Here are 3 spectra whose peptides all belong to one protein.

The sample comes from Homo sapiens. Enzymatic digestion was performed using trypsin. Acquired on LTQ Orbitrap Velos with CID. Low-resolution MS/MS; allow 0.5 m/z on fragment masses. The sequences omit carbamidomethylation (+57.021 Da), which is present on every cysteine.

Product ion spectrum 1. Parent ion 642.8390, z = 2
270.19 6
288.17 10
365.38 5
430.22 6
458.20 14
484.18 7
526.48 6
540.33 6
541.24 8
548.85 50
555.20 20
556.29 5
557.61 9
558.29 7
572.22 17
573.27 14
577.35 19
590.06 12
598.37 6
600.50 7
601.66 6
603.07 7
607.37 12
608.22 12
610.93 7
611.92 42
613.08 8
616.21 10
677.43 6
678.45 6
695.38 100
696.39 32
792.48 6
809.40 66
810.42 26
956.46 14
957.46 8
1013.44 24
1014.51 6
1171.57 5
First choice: LGTGFNPNTLDK(+8)
Confidence: 0.99
Lower-ranked matches: none close
Identified fragments: y_2+ +DK(+8) at 270.19 | y_4+ +TL at 484.18 | y_5+ +N at 598.37 | y_6+ +P at 695.38 | y_7+ +N at 809.40 | y_8+ +F at 956.46 | y_9+ +G at 1013.44 | y_10++ +T at 557.61 | y_11+ +G at 1171.57 | y_6-H2O+ at 677.43 | y_6-NH3+ at 678.45 | y_7-NH3+ at 792.48 | y_10-H2O++ at 548.85 | y_11-H2O++ at 577.35 | b_5-H2O+ at 458.20 | b_6-H2O+ at 572.22 | y_6+ isotope at 696.39 | y_7+ isotope at 810.42 | y_8+ isotope at 957.46 | y_9+ isotope at 1014.51

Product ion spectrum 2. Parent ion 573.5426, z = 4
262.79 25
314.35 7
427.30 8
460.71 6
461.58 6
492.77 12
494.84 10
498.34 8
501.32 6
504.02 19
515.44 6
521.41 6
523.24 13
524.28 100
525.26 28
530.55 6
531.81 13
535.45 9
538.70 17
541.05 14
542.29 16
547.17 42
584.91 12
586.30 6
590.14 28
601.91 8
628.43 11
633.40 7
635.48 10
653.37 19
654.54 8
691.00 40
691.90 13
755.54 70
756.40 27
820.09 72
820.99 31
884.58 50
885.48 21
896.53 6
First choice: HK(+8)ELFALHPSPDEEEPIER(+10)
Confidence: 0.99
Lower-ranked matches: none close
Identified fragments: y_2+ +ER(+10) at 314.35 | y_3+ +I at 427.30 | y_4+ +P at 524.28 | y_4++ at 262.79 | y_5+ +E at 653.37 | b_8++ at 492.77 | b_10++ +PS at 584.91 | b_11++ +P at 633.40 | b_12++ +D at 691.00 | b_13++ +E at 755.54 | b_13+++ at 504.02 | b_14++ +E at 820.09 | b_14+++ at 547.17 | b_15++ +E at 884.58 | b_15+++ at 590.14 | y_5-H2O+ or a_5+ at 635.48 | y_4+ isotope at 525.26

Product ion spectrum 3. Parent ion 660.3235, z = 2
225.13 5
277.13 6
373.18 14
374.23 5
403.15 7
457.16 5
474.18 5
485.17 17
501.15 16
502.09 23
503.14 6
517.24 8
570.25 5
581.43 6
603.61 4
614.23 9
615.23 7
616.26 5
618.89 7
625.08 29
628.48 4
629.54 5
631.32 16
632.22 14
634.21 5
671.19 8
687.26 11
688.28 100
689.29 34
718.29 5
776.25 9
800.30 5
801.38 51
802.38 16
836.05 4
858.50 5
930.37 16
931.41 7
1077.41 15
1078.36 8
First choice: QNFEIGNNFAR(+10)
Confidence: 0.99
Lower-ranked matches: none close
Identified fragments: y_3+ +FAR(+10) at 403.15 | y_4+ +N at 517.24 | y_5+ +N at 631.32 | y_6+ +G at 688.28 | y_7+ +I at 801.38 | y_8+ +E at 930.37 | y_9+ +F at 1077.41 | b_2-H2O+ at 225.13 | b_3-NH3+ at 373.18 | b_4-H2O+ at 501.15 | b_4-NH3+ at 502.09 | b_5-H2O+ or y_5-NH3+ at 614.23 | b_3-NH3+ isotope at 374.23 | b_4-NH3+ isotope at 503.14 | y_7+ isotope at 802.38 | y_8+ isotope at 931.41 | y_9+ isotope at 1078.36

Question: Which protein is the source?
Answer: Dedicator of cytokinesis protein 7 (DOCK7, Q96N67).